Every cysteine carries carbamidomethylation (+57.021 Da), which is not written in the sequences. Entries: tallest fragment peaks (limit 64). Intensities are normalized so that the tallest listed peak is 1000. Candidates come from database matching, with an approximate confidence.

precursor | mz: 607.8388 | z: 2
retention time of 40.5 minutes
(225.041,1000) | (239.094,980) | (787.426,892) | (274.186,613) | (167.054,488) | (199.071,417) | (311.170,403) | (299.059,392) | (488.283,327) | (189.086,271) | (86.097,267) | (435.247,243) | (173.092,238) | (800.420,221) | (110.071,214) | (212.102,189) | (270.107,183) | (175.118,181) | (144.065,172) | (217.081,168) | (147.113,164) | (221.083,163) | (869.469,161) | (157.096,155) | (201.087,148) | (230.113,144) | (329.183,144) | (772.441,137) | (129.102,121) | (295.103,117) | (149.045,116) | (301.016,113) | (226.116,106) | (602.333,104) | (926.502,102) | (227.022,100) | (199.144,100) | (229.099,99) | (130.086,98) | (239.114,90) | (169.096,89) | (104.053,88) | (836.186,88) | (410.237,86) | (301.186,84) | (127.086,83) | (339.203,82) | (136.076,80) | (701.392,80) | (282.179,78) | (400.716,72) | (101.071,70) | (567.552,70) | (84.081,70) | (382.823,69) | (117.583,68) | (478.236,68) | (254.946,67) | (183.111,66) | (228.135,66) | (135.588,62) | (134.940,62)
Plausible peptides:
#1 VGATVPTTVDVR - 99%
Mods: none
Molecular formula: C52H91N15O18
Monoisotopic mass: 1213.6667 Da
Precursor error: -3.0 ppm
Protein: Putative transmembrane signal transduction receptor and sigma-54 dependent response regulator (NITMOv2_0792, A0A0K2G9E2)
Measured neutral mass: 1213.663 Da
Residues the ladder does not order: V1-G2, P6-T8, V9-D10
Interpreted peaks:
175.118  y1
274.186  y2
488.283  y4
787.426  y7
157.096  b2
228.135  b3
329.183  b4
869.469  y8-NH3
311.170  b4-H2O
410.237  b5-H2O
129.102  a2
301.186  a4
212.102  int. GAT-H2O
230.113  int. GAT

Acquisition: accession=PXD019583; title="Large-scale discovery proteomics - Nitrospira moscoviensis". In terms of species, the sample is from Nitrospira moscoviensis. Conditions of this sample: run type: fraction series; strain: M-1; genome: NZ_CP011801.1; material: cells; medium: NOB mineral salts medium with nitrite; setting: membrane bioreactor, steady state; extract: soluble protein fraction, high pH reversed-phase fractionated; fraction: high pH fraction 8. Digestion enzyme: trypsin. Instrument | Q Exactive.